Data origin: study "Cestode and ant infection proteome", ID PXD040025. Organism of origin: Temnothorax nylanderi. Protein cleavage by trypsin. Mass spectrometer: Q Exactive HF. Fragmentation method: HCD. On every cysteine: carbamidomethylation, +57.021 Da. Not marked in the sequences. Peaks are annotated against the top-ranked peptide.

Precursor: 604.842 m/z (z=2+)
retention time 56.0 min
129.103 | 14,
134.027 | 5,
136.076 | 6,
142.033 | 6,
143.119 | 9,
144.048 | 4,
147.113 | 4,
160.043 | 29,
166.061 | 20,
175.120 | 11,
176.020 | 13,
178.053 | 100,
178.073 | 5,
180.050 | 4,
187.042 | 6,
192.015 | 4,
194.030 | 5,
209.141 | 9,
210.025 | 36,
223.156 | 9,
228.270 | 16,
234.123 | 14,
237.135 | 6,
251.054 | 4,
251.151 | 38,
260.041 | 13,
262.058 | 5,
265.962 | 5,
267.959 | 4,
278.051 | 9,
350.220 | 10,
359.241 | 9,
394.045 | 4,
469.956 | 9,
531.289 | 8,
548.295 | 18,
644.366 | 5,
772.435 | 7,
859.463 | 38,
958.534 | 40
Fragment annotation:
175.120 → y1
359.241 → y3
531.289 → y5
644.366 → y6
772.435 → y7
859.463 → y8
958.534 → y9
548.295 → y10 2+
251.151 → b2
350.220 → b3
223.156 → a2
Proposed sequence: IHVSQIGDALR
P(correct): 0.99
Not ruled out: none close
Mods: none
Formula: C52H89N17O16
Calculated monoisotopic mass: 1207.6673 Da
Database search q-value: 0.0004
Source protein: Myosin-2 essential light chain isoform X1 (LOC112453765, A0A6J1PLB3)
Position in protein: 35-45
Residues the ladder does not order: G7-D8, A9-L10